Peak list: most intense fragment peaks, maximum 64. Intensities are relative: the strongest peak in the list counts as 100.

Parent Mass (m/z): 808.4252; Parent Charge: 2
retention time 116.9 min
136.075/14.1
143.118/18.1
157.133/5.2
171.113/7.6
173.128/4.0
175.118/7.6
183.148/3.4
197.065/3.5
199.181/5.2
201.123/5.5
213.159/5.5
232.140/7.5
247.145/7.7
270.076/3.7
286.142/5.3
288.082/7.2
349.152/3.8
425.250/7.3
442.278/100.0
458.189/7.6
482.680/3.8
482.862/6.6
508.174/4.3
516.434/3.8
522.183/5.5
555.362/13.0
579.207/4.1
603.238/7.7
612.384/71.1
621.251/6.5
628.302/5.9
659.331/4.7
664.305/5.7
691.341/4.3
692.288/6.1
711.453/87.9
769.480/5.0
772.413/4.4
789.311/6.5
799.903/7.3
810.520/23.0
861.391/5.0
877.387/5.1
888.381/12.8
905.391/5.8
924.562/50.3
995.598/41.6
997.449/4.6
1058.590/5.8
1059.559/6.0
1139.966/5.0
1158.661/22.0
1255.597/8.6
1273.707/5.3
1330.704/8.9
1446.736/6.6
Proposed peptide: GIDGDYANVVGLPLGR
Match confidence: secure, 99%
Close rivals: none close
PTMs: none | Elemental formula: C71H114N20O23 | Calculated monoisotopic mass: 1614.8366 Da | Cleavages seen: 12 of 15 | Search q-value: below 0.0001 | Observed mass: 1614.836 Da | Residues the ladder does not order: G1-I2, G4-D5, P13-L14
Matched peaks:
* 175.12 = y1
* 232.14 = y2
* 442.28 = y4
* 555.36 = y5
* 612.38 = y6
* 711.45 = y7
* 810.52 = y8
* 924.56 = y9
* 995.60 = y10
* 1158.66 = y11
* 1330.70 = y13
* 171.11 = b2
* 286.14 = b3
* 458.19 = b5
* 621.25 = b6
* 692.29 = b7
* 905.39 = b9
* 425.25 = y4-NH3
* 603.24 = b6-H2O
* 789.31 = b8-NH3
* 888.38 = b9-NH3
* 143.12 = a2
* 288.08 = internal-DGD
* 349.15 = internal-YAN
* 136.08 = imm Y

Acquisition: Sample conditions: material: cell lysate; treatment: vehicle (DMSO); time: 4 h. The peptides come from proteins digested with trypsin. Mass spectrometer: Orbitrap Fusion.